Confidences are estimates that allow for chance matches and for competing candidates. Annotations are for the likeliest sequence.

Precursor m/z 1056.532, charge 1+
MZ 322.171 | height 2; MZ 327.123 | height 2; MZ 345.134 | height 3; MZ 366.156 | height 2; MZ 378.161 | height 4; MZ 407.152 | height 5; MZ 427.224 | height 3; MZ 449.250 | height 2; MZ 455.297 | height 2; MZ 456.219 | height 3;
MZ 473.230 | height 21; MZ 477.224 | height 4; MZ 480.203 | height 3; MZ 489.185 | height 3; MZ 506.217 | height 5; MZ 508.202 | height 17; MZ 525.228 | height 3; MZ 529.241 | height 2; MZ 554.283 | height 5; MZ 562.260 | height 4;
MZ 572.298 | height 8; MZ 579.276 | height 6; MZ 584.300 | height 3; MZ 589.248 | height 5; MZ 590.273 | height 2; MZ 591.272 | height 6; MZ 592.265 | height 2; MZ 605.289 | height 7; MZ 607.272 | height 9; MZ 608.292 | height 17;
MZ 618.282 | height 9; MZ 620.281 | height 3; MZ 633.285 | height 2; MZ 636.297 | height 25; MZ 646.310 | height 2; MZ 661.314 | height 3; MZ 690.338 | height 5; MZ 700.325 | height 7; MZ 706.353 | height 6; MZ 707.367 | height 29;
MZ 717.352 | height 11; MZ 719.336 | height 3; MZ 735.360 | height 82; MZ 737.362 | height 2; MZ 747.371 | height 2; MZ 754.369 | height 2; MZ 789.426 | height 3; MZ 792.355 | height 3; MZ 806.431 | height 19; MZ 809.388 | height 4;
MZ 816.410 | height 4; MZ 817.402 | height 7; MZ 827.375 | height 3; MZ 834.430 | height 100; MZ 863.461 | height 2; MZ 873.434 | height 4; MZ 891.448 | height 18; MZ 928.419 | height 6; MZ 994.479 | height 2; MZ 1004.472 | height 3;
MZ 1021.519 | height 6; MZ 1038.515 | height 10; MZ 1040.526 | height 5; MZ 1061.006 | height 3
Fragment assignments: 322.171 y3; 584.300 y5; 827.375 y7; 928.419 y8; 473.230 b4; 636.297 b5; 735.360 b6; 834.430 b7; 891.448 b8; 809.388 y7-H2O; 618.282 b5-H2O; 717.352 b6-H2O; 816.410 b7-H2O; 817.402 b7-NH3; 873.434 b8-H2O; 608.292 a5; 707.367 a6; 806.431 a7; 863.461 a8; 1038.515 precursor-H2O; 327.123 int(TQD-H2O); 345.134 int(TQD); 378.161 int(DYV); 407.152 int(QDY); 477.224 int(DYVV); 506.217 int(QDYV); 508.202 int(TQDY)
Best hit: KTQDYVVGF - very high, 99%
Mods: none | Chemical formula: C49H73N11O15 | Bond coverage: 7 of 8 | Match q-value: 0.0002 | Source protein: Thioredoxin domain-containing protein 9 (TXNDC9, O14530)

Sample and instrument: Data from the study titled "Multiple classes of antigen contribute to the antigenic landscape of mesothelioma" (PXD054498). The sample was sourced from Homo sapiens. Experimental condition: material: pleural effusion cells; clinical group: epithelioid malignant pleural mesothelioma; extract: HLA class I peptides (W6/32 immunoprecipitation). Undigested sample; no protease applied. Spectra were acquired on Bruker Daltonics timsTOF series.